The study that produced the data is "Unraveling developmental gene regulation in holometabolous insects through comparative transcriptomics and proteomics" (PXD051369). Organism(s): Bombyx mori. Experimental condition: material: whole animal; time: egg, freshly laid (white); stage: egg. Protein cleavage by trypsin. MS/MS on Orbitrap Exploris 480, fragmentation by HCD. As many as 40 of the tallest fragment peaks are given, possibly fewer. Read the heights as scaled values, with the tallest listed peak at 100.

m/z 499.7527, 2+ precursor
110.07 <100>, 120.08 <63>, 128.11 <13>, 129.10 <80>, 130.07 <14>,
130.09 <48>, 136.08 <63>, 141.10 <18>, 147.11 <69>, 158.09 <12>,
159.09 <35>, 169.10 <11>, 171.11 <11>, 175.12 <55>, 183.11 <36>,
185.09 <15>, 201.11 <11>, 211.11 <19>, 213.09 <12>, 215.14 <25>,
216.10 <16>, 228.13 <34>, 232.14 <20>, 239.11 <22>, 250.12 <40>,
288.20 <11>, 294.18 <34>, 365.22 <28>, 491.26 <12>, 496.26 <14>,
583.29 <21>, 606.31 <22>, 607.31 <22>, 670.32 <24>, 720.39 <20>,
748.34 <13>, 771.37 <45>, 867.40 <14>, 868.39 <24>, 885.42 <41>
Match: INTSSMAFK
Assignment confidence: 99%
Elemental formula: C43H71N11O14S
Calculated monoisotopic mass: 997.4903 Da
Precursor mass error: +0.6 ppm
Backbone bonds with an ion: 8 of 8
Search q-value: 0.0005
Protein: Transgelin (732906, Q1HQ70)
Position in protein: 77-85
Neutral mass: 997.491 Da
Marked peaks: 120.08 -> imm F | 129.10 -> y1-H2O | 130.09 -> y1-NH3 | 147.11 -> y1 | 211.11 -> b2-NH3 | 216.10 -> internal NT | 228.13 -> b2 | 294.18 -> y2 | 365.22 -> y3 | 496.26 -> y4 | 583.29 -> y5 | 670.32 -> y6 | 771.37 -> y7 | 867.40 -> y8-H2O | 868.39 -> y8-NH3 | 885.42 -> y8